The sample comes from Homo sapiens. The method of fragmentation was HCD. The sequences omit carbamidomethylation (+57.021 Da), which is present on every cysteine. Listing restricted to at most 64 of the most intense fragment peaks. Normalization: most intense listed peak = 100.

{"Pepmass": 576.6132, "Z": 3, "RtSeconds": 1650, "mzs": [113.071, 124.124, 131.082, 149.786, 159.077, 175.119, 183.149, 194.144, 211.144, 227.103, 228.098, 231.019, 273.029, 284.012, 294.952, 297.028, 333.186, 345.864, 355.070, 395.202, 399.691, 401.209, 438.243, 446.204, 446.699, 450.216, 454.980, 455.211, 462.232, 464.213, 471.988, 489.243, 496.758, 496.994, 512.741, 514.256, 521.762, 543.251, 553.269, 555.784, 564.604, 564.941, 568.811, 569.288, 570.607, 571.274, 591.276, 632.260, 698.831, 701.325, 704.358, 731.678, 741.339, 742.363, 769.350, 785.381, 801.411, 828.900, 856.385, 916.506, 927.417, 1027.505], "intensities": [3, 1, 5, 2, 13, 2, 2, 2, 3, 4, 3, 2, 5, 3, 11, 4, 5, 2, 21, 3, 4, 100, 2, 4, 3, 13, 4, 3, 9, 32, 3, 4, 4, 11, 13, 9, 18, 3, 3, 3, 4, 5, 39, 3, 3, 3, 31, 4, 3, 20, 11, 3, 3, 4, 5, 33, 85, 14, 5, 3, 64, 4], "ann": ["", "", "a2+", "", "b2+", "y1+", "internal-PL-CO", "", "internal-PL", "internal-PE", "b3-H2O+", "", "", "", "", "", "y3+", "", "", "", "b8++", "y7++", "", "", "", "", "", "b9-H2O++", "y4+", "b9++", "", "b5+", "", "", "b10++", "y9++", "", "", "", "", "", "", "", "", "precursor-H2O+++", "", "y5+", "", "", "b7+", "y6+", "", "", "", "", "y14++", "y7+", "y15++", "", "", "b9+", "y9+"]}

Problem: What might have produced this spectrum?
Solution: ASSSRPDPEPLEEGTR
Confidence: 99%

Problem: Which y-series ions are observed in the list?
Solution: y1, y3, y4, y5, y6, y7, y9, y14 and y15.

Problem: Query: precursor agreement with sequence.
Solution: With a calculated m/z of 576.6113, the error comes to +3.2 ppm.